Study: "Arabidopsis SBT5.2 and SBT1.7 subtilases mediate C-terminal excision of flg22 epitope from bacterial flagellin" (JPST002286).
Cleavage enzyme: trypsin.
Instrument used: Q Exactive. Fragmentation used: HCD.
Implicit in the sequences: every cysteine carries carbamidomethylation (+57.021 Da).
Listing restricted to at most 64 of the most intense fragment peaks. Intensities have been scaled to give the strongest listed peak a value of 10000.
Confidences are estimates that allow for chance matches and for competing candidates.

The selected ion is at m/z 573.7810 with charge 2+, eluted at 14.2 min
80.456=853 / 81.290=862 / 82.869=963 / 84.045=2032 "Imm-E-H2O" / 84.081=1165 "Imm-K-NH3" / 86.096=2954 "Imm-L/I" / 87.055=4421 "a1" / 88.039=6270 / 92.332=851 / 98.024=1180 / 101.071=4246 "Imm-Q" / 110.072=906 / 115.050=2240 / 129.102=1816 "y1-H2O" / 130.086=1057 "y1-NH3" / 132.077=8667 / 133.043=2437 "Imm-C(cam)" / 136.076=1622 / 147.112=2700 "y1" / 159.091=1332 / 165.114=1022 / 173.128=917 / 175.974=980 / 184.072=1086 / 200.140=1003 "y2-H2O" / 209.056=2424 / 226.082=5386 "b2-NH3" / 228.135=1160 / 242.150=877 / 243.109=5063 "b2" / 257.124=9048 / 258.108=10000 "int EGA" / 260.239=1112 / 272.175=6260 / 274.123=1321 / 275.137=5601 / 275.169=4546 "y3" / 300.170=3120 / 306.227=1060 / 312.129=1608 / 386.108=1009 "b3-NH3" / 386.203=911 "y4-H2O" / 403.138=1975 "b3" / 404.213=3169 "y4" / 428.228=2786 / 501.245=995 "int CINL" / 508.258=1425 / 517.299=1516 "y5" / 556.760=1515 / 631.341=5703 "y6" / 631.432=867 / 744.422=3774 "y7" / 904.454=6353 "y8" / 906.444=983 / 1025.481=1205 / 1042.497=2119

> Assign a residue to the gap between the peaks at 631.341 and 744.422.
Spacing 113.081 -> leucine or isoleucine (L/I), residue mass 113.084.

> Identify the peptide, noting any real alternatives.
NQCINLEGAK
How sure: very high, 99%
Alternative assignments: none

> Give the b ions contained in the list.
b2 and b3.